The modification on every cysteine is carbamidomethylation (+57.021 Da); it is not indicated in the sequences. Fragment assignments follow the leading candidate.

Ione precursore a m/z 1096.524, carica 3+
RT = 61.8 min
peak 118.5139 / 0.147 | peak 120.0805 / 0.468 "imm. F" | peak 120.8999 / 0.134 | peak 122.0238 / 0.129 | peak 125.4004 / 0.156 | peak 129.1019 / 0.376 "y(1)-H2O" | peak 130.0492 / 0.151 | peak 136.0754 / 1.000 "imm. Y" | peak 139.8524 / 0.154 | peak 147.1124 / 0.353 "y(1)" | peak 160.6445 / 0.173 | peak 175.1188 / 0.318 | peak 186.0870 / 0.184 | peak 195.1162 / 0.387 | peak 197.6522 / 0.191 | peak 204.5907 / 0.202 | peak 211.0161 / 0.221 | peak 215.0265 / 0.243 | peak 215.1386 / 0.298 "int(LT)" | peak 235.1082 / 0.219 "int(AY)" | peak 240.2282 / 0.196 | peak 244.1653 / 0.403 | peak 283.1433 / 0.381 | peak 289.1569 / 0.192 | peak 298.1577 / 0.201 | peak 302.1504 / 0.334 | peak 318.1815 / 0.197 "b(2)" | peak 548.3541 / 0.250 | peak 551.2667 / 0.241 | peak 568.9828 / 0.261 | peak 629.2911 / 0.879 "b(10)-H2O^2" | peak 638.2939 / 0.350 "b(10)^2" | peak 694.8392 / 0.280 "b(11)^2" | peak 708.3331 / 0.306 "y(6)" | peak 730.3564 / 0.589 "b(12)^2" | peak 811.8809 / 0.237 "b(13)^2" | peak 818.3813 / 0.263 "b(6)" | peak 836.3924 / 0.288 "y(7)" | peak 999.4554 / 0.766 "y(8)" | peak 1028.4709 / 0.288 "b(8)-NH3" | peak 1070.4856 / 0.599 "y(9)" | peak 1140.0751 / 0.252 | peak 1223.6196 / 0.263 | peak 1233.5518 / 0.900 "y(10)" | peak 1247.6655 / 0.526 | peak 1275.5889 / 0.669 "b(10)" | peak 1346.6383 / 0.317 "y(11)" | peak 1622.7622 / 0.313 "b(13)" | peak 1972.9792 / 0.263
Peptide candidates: {"[+42.0106]-FKEQDQNLTEIAYFATIYAYQNNDFAK": "70%"}

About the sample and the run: Organism(s): Prevotella intermedia ATCC 25611 = DSM 20706. The sample: strain: ATCC 25611; medium: brain-heart infusion and tryptic soy broth with hemin, vitamin K and cysteine; time: 24 h growth. The sample was digested using trypsin. Measured on Orbitrap Fusion Lumos.